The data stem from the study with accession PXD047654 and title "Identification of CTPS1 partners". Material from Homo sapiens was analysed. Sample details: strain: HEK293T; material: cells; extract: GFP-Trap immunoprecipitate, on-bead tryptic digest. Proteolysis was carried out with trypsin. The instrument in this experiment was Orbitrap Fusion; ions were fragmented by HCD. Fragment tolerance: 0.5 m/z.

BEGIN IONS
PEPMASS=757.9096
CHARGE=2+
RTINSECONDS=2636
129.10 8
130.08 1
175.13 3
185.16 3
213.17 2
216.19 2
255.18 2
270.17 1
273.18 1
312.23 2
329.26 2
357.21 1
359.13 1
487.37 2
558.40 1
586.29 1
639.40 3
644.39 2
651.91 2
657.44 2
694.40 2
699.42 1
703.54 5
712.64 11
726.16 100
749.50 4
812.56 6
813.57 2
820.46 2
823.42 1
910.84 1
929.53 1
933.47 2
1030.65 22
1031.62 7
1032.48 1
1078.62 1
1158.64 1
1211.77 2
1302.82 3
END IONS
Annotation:
y(8): 812.56
b(6): 703.54
y(1): 175.13
y(3): 329.26
y(3)-NH3: 312.23
y(8) iso1: 813.57
y(5): 487.37
b(8): 929.53
Candidates, best first:
  M[Oxidation]RNGIDILVGTPGR, good
Theoretical neutral mass: 1513.8035 Da
Mass error: +0.8 ppm
Intensity explained: 11%
Cleavages seen: 5 of 13
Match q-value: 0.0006
From protein: Nucleolar RNA helicase 2 (DDX21, Q9NR30)
Position in protein: 305-318
Species: Homo sapiens
Observed mass: 1513.805 Da
Order not fixed by the main ion series: M1-D6, G10-T11, P12-G13